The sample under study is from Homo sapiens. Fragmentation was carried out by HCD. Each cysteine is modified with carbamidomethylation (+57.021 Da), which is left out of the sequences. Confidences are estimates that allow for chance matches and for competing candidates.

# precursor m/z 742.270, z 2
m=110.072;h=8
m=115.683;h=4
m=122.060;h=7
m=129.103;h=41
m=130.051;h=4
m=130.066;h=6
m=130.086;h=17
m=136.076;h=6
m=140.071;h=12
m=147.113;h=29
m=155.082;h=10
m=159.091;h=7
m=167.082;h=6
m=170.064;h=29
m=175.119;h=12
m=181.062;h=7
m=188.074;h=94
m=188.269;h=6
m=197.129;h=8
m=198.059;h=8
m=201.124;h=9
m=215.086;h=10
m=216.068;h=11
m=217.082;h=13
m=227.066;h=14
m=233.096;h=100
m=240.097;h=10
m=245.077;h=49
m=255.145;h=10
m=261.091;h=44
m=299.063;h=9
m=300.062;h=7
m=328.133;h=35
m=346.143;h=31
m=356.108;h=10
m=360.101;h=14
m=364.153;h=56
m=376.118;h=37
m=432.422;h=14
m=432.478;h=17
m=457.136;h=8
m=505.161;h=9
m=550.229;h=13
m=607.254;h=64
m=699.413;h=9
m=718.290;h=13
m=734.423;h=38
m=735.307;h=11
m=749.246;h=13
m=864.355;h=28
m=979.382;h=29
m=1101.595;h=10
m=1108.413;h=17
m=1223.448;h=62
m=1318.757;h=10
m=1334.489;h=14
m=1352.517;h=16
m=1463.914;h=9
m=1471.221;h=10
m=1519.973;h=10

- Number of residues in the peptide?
  Length: 12 residues.

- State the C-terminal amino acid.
  Glycine (G)

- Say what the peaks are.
  607.254 y5; 735.307 y6 +Q; 864.355 y7 +E; 979.382 y8 +D; 1108.413 y9 +E; 1223.448 y10 +D; 1352.517 y11 +E; 261.091 b2 +ME; 376.118 b3 +D; 505.161 b4 +E; 718.290 y6-NH3; 1334.489 y11-H2O; 233.096 a2; 360.101 int DED; 159.091 imm. W

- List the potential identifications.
  MEDEDEQGWCKG 90%

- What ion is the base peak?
  The ion a2 gives the peak at m/z 233.096; it corresponds to the first 2 residues (ME), charge 1+, minus CO.